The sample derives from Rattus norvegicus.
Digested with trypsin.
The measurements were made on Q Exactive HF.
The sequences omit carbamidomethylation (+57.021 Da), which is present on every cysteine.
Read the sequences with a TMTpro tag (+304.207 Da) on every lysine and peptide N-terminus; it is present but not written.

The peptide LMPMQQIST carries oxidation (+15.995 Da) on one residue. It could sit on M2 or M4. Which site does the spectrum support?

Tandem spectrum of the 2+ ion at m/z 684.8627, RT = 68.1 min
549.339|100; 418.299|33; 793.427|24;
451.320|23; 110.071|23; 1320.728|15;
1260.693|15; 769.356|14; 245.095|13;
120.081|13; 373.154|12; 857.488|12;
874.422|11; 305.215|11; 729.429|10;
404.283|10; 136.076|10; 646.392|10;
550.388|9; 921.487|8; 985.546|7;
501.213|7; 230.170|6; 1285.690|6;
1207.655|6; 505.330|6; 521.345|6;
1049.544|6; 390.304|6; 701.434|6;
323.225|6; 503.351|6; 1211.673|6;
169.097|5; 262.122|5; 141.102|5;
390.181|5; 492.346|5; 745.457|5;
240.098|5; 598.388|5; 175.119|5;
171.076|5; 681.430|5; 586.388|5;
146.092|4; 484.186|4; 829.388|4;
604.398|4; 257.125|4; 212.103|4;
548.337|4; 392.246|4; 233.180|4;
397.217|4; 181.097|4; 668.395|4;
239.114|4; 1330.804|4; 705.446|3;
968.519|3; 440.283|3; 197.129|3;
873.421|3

Position of the modification: M4. Written out: LMPM[Oxidation]QQIST. Checked against b2 at 549.339 and b3 at 646.392: M4 fits, no fit for M2.

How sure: 99%
What each peak is:
549.339: b2
418.299: b1
793.427: b4
373.154: int. PM[Oxidation]Q
857.488: b5-CH4SO
305.215: cleaved tag
729.429: b4-CH4SO
646.392: b3
921.487: b5
985.546: b6-CH4SO
501.213: int. PM[Oxidation]QQ
521.345: a2
1049.544: b6
390.304: a1